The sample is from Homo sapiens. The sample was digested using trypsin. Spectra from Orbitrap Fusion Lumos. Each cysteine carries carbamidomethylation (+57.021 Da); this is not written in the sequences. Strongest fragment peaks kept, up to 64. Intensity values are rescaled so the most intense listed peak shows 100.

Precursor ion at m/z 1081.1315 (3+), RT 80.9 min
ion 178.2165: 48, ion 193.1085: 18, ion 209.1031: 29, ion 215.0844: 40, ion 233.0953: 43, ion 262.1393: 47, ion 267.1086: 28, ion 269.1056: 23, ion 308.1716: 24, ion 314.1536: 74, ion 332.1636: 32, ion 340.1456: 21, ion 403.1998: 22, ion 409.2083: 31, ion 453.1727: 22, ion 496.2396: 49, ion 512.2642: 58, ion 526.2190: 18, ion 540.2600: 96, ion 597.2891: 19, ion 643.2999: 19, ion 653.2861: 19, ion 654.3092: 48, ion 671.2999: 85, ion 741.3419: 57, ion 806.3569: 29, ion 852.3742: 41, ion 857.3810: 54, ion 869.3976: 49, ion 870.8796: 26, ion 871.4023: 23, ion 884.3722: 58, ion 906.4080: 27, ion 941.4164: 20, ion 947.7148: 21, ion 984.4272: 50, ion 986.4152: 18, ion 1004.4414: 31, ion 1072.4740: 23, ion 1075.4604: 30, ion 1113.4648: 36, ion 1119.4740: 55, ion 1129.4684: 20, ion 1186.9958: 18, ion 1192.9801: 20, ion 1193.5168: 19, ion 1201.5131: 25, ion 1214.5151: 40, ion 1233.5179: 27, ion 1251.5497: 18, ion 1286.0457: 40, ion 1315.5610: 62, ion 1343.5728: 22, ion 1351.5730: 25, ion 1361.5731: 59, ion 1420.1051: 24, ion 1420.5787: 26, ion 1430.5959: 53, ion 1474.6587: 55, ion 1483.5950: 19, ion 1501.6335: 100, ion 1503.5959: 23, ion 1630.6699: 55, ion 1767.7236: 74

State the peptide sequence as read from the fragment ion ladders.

Precursor (3+) at m/z 1081.1315: neutral mass 3240.373 Da.

We read the y series from the C-terminus, starting from water plus a proton (19.018):
y2 262.1393: +243.1215 = a gap consistent with D + K, or R + S
y3 409.2083: +147.0690 = F
y4 496.2396: +87.0313 = S
y5 597.2891: +101.0495 = T
y6 654.3092: +57.0201 = G
y7 741.3419: +87.0327 = S
y8 869.3976: +128.0557 = Q
y9 984.4272: +115.0296 = D
y10 1113.4648: +129.0376 = E
y11 1214.5151: +101.0503 = T
y12 1315.5610: +101.0459 = T
y13 1430.5959: +115.0349 = D
y14 1501.6335: +71.0376 = A
y15 1630.6699: +129.0364 = E
y16 1767.7236: +137.0537 = H
Remainder from the last y ion to MH+: 1473.66 = a stretch that the mass alone does not identify

From the N-terminus, the b series, with one proton (1.007) as its origin:
b2 233.0953: +232.0880 = a gap consistent with M + T
b3 332.1636: +99.0683 = V
b4 403.1998: +71.0362 = A
b5 540.2600: +137.0602 = H
b6 671.2999: +131.0399 = M
b7 857.3810: +186.0811 = W
b8 1004.4414: +147.0604 = F
b9 1119.4740: +115.0326 = D
b10 1233.5179: +114.0439 = N
b11 1361.5731: +128.0552 = Q
b12 1474.6587: +113.0856 = L/I

Putting the steps together: [232.0880 Da]VAHMWFDNQLHEADTTEDQSGTSF[243.1215 Da]. This is not a full sequence. I and L are not distinguished.

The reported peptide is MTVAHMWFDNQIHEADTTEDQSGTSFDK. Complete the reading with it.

The gap of 232.0880 is MT, calculated 232.088.
The gap of 243.1215 is DK, calculated 243.122.
The whole peptide comes to 3240.376 Da, against 3240.373 measured.

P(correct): 99%
Peak identities: 209.1031 -> AH internal, 215.0844 -> b2-H2O+, 233.0953 -> b2+, 262.1393 -> y2+, 267.1086 -> HE internal, 269.1056 -> HM internal, 308.1716 -> VAH internal, 314.1536 -> b3-H2O+, 332.1636 -> b3+, 340.1456 -> AHM internal, 403.1998 -> b4+, 409.2083 -> y3+, 453.1727 -> HEAD internal, 496.2396 -> y4+, 512.2642 -> a5+, 526.2190 -> AHMW internal, 540.2600 -> b5+, 597.2891 -> y5+, 653.2861 -> b6-H2O+, 654.3092 -> y6+, 671.2999 -> b6+, 741.3419 -> y7+, 806.3569 -> b13++, 852.3742 -> y8-NH3+, 857.3810 -> b7+, 869.3976 -> y8+, 870.8796 -> b14++, 884.3722 -> y16++, 906.4080 -> b15++, 984.4272 -> y9+, 1004.4414 -> b8+, 1075.4604 -> p-NH3+++, 1113.4648 -> y10+, 1119.4740 -> b9+, 1186.9958 -> b20++, 1214.5151 -> y11+, 1233.5179 -> b10+, 1286.0457 -> y22++, 1315.5610 -> y12+, 1343.5728 -> b11-H2O+, 1351.5730 -> y23++, 1361.5731 -> b11+, 1420.1051 -> y24++, 1430.5959 -> y13+, 1474.6587 -> b12+, 1501.6335 -> y14+, 1630.6699 -> y15+, 1767.7236 -> y16+